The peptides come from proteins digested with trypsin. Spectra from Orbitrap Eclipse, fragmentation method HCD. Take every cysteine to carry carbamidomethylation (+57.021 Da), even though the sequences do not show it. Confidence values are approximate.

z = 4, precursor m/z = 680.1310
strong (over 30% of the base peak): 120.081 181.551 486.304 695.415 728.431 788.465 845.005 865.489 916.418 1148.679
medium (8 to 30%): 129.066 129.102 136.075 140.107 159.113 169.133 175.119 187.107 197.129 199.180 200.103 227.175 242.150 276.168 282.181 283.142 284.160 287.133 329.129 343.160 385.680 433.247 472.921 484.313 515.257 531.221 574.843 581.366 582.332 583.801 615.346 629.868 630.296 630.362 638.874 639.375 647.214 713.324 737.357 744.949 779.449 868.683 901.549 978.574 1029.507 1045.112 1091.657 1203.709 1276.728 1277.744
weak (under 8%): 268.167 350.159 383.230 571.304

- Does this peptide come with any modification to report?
  Negative.

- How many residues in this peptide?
  25 residues in total.

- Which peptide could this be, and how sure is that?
  VSCSPVSAQLLSVLQGLLHLEPTLR (very high, 99%)

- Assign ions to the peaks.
  y1 175.12, y4 486.30, y5 615.35, y6 728.43, y7 865.49, y7 2+ 433.25, y8 978.57, y9 1091.66, y10 1148.68, y10 2+ 574.84, y11 1276.73, y11 2+ 638.87, y12 2+ 695.42, y13 2+ 744.95, y14 2+ 788.47, y15 2+ 845.01, y16 2+ 901.55, b2 187.11, b5 531.22, b6 630.30, b9 916.42, b10 1029.51, y11-H2O 2+ 629.87, y11-NH3 2+ 630.36, b3-H2O 329.13, a2 159.11, internal-PV-CO 169.13, internal-PV 197.13, internal-LL-CO 199.18, internal-AQ 200.10, internal-LL 227.18, internal-QL 242.15, internal-SPV 284.16, internal-SAQ 287.13, y11 2+ M+1 639.38

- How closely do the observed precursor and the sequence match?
  Calculated m/z: 680.1309; error: +0.1 ppm.